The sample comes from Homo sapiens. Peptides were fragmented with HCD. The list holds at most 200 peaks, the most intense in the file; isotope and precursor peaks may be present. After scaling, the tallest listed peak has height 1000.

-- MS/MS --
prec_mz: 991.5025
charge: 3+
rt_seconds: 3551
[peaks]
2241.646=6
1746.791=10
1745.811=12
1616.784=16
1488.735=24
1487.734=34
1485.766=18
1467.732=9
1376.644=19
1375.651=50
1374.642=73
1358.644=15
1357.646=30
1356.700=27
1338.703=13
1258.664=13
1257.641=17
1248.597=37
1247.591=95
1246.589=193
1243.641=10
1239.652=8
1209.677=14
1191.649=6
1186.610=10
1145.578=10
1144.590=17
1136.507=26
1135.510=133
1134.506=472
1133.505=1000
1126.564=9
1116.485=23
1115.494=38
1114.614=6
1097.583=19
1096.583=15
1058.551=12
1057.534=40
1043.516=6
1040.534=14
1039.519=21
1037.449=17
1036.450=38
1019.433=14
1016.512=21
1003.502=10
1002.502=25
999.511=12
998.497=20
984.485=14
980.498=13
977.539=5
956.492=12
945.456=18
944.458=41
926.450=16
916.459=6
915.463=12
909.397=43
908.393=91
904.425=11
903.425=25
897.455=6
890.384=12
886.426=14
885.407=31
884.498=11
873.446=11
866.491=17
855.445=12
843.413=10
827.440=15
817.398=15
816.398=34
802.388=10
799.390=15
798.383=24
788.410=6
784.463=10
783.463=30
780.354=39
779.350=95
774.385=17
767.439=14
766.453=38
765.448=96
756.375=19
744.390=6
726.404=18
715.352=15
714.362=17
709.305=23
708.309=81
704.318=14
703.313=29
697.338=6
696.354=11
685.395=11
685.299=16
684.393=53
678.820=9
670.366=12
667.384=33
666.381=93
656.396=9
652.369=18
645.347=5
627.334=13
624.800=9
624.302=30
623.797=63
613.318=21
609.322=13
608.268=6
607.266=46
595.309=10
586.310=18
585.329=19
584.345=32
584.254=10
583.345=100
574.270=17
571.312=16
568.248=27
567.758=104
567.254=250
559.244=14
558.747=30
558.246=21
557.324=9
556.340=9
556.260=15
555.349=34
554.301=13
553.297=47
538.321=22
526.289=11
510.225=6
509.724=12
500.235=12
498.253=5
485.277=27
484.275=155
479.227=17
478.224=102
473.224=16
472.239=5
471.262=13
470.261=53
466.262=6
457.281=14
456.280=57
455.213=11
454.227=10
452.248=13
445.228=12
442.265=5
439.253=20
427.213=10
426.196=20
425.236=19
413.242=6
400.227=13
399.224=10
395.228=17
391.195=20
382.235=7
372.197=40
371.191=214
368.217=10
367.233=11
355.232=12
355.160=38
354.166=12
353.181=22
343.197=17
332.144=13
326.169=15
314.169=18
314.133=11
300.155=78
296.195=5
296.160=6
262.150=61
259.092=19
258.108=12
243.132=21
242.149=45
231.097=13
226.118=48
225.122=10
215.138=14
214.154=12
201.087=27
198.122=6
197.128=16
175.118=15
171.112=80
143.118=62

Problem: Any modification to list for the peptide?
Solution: No, nothing to report.

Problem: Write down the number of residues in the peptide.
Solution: 27 residues long.

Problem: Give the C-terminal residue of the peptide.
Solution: Arginine (R).

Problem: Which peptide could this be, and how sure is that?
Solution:
#1 GLEAIVTVTETLEELQLPQEATESESR 0.99

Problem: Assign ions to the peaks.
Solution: [(143.118, "a2"), (171.112, "b2"), (175.118, "y1"), (197.128, "internal-TL-H2O"), (198.122, "internal-PQ-CO"), (201.087, "internal-EA"), (214.154, "internal-LQ-CO"), (215.138, "internal-TL"), (225.122, "internal-LE-H2O"), (226.118, "internal-PQ"), (231.097, "internal-TE"), (242.149, "internal-LQ"), (243.132, "internal-LE"), (258.108, "internal-QE"), (259.092, "internal-EE"), (262.150, "y2"), (296.160, "internal-LEA-H2O"), (300.155, "b3"), (314.133, "internal-TET-H2O"), (314.169, "internal-LEA"), (332.144, "internal-TET"), (343.197, "a4"), (353.181, "b4-H2O"), (355.160, "internal-PQE"), (355.232, "internal-LQL"), (371.191, "b4"), (372.197, "b4+i"), (391.195, "y3"), (413.242, "internal-EAIV"), (426.196, "internal-PQEA"), (445.228, "internal-TETL"), (456.280, "a5"), (457.281, "a5+i"), (466.262, "b5-H2O"), (473.224, "internal-ETLE"), (478.224, "y4"), (479.227, "y4+i"), (484.275, "b5"), (485.277, "b5+i"), (500.235, "internal-EELQ"), (509.724, "y9-H2O^2"), (510.225, "y9-H2O^2+i"), (555.349, "a6"), (558.246, "y10-H2O^2"), (558.747, "y10-NH3^2"), (559.244, "y10-NH3^2+i"), (567.254, "y10^2"), (567.758, "y10^2+i"), (583.345, "b6"), (584.345, "b6+i"), (607.266, "y5"), (608.268, "y5+i"), (623.797, "y11^2"), (624.302, "y11^2+i"), (624.800, "y11^2+2i"), (656.396, "a7"), (666.381, "b7-H2O"), (667.384, "b7-H2O+i"), (678.820, "y12-H2O^2"), (684.393, "b7"), (685.395, "b7+i"), (708.309, "y6"), (765.448, "b8-H2O"), (766.453, "b8-H2O+i"), (779.350, "y7"), (780.354, "y7+i"), (783.463, "b8"), (784.463, "b8+i"), (866.491, "b9-H2O"), (884.498, "b9"), (890.384, "y8-H2O"), (908.393, "y8"), (909.397, "y8+i"), (1019.433, "y9-NH3"), (1036.450, "y9"), (1037.449, "y9+i"), (1096.583, "b11-H2O"), (1097.583, "b11-H2O+i"), (1115.494, "y10-H2O"), (1133.505, "y10"), (1134.506, "y10+i"), (1135.510, "y10+2i"), (1136.507, "y10+3i"), (1209.677, "b12-H2O"), (1246.589, "y11"), (1247.591, "y11+i"), (1248.597, "y11+2i"), (1338.703, "b13-H2O"), (1374.642, "y12"), (1375.651, "y12+i"), (1376.644, "y12+2i"), (1485.766, "b14"), (1487.734, "y13"), (1488.735, "y13+i"), (1616.784, "y14"), (1745.811, "y15")]

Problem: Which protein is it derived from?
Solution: Brevican core protein (BCAN, Q96GW7), residues 376 to 402.

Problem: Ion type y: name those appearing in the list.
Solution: y1, y2, y3, y4, y5, y6, y7, y8, y9, y10, y11, y12, y13, y14 and y15.

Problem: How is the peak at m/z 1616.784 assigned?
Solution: m/z 1616.784 corresponds to y14, i.e. the last 14 residues (ELQLPQEATESESR), charge 1+.

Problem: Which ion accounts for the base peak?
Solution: m/z 1133.505 corresponds to y10, i.e. the last 10 residues (PQEATESESR), charge 1+.